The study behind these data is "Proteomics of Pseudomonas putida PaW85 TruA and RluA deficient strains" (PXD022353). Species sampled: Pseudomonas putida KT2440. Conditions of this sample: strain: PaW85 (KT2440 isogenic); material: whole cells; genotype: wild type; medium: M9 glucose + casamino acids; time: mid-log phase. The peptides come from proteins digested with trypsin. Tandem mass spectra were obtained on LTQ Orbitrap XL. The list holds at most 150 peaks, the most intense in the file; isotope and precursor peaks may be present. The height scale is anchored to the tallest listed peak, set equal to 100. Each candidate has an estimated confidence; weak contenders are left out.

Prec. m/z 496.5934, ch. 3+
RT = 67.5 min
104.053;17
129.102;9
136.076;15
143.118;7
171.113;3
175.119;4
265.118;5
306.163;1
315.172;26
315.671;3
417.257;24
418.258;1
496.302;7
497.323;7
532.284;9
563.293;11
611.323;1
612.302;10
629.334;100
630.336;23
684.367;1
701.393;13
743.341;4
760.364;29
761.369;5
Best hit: KGDLTNMVPDGKGR 90%
Mods: none
Error: +1.4 ppm
Protein match: Large ribosomal subunit assembly factor BipA (typA, Q88CY5)
Location: 423-436
Neutral mass: 1486.758 Da
Order taken from the database: K1-M7, V8-P9, G11-G13
Peak annotations: 104.053 Imm-M, 175.119 y1, 306.163 b6-H2O(2+), 417.257 y4, 418.258 y4 iso1, 532.284 y5, 611.323 b6-H2O, 612.302 b6-NH3, 743.341 b7-NH3, 760.364 b7, 761.369 b7 iso1